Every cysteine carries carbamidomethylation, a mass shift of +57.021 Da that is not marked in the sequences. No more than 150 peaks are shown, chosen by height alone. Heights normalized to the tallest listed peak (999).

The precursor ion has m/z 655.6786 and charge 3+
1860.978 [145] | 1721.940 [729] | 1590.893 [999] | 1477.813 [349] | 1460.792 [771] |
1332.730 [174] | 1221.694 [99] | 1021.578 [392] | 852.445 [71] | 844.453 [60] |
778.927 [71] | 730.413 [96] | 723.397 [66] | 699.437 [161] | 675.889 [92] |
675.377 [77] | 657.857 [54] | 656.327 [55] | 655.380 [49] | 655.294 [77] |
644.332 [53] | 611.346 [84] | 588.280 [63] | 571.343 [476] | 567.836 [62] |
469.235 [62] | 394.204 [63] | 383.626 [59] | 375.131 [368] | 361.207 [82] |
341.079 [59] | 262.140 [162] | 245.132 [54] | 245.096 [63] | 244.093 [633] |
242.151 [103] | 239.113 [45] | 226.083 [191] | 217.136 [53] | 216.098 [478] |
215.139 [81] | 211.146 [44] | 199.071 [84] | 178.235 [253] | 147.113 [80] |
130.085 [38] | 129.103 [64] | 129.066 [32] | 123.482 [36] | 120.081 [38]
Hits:
#1 NEMLQQSIANHKPLVDK - very strong
Chemical formula: C84H141N25O27S
Calculated mass: 1964.0149 Da
Precursor error: -0.5 ppm
Explained intensity: 81%
Bonds covered: 12 of 16
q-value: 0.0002
Source protein: Uncharacterized protein LOC113494126 isoform X1 (LOC113494126, A0A7E5VIJ3)
Taxon: Trichoplusia ni
Observed mass: 1964.014 Da
Ions assigned: 129.103 = y1-18, 130.085 = y1-17, 147.113 = y1, 211.146 = int(PL), 216.098 = a2, 217.136 = int(ML-28), 226.083 = b2-18, 242.151 = int(LQ), 244.093 = b2, 245.096 = b2 isotope, 245.132 = int(ML), 262.140 = y2, 361.207 = y3, 375.131 = b3, 567.836 = y10^2, 571.343 = y5, 611.346 = y11^2, 675.377 = y12^2, 699.437 = y6, 730.413 = y13-18^2, 852.445 = b15^2, 1021.578 = y9, 1221.694 = y11, 1332.730 = y12-17, 1460.792 = y13-17, 1477.813 = y13, 1590.893 = y14, 1721.940 = y15

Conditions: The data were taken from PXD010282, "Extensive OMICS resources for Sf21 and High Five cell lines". Organisms in this study: Spodoptera frugiperda and Trichoplusia ni. The sample: strain: High Five; material: cells; extract: tryptic peptides, high pH reversed-phase prefractionated; method: MaxQuant Andromeda peak list, HCD FTMS. The enzyme used for digestion was trypsin. Charge deconvolution was applied to those fragments whose charge was readable.